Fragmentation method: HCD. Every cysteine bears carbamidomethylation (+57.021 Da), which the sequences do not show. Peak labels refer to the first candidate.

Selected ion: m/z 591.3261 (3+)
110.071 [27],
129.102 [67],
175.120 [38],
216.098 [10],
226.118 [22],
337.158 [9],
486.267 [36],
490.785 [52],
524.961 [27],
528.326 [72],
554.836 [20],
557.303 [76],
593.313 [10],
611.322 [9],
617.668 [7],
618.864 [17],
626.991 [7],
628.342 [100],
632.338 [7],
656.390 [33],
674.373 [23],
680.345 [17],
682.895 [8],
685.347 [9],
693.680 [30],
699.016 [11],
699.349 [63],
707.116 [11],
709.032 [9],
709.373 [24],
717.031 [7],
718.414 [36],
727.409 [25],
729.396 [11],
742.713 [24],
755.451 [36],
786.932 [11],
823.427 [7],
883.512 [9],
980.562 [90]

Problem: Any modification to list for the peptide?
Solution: The answer is no.

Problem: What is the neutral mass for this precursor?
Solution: Mass (neutral) 1770.956 Da, computed as (m/z − 1.00728) × 3.

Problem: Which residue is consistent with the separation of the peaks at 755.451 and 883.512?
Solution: The gap equals 128.061 and corresponds to glutamine (Q), which has a residue mass of 128.059.

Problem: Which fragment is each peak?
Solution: 175.120 = y1 +R | 528.326 = y4 +PQK | 656.390 = y5 +Q | 755.451 = y6 +V | 883.512 = y7 +Q | 980.562 = y8 +P | 490.785 = y8^2 | 554.836 = y9^2 +K | 618.864 = y11^2 +GA | 682.895 = y12^2 +Q | 718.414 = y13^2 +A | 786.932 = y14^2 +H | 524.961 = y14^3 | 337.158 = b3 +AQH | 674.373 = y12-NH3^2 | 226.118 = internal-PQ | 110.071 = Imm-H

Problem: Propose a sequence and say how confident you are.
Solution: AQHAQGAKPQVQPQKR (99%)